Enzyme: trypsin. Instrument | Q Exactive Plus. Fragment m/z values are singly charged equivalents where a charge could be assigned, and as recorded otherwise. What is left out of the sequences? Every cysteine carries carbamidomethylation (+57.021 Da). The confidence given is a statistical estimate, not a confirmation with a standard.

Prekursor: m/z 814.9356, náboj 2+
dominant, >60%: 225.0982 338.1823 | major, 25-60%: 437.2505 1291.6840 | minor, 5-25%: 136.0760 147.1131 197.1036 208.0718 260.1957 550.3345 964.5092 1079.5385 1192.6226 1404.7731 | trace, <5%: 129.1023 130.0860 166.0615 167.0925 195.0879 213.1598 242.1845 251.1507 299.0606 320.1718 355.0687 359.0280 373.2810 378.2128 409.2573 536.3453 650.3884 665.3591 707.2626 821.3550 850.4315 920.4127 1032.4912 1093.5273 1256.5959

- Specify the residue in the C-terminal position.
  Lysine, written K.

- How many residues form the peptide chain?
  Residues: 14.

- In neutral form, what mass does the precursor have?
  M = (m/z − 1.00728) × 2 = 1627.857 Da.

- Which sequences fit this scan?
  SHLVIDGQENYIIK [0.99]

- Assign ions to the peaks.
  129.10 (y1-H2O), 130.09 (y1-NH3), 136.08 (imm. Y), 147.11 (y1), 197.10 (a2), 213.16 (int LV), 225.10 (b2), 242.18 (y2-H2O), 251.15 (int HL), 260.20 (y2), 320.17 (b3-H2O), 338.18 (b3), 373.28 (y3), 409.26 (a4), 437.25 (b4), 536.35 (y4), 550.33 (b5), 650.39 (y5), 665.36 (b6), 964.51 (y8), 1079.54 (y9), 1093.53 (b10), 1192.62 (y10), 1256.60 (b11), 1291.68 (y11), 1404.77 (y12)

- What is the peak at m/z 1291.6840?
  The signal at m/z 1291.6840 is annotated y11: the last 11 residues (VIDGQENYIIK), charge 1+.

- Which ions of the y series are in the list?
  y1, y2, y3, y4, y5, y8, y9, y10, y11 and y12.

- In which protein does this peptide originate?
  NAD kinase (nadK, A0A060HKV2), residues 234 to 247.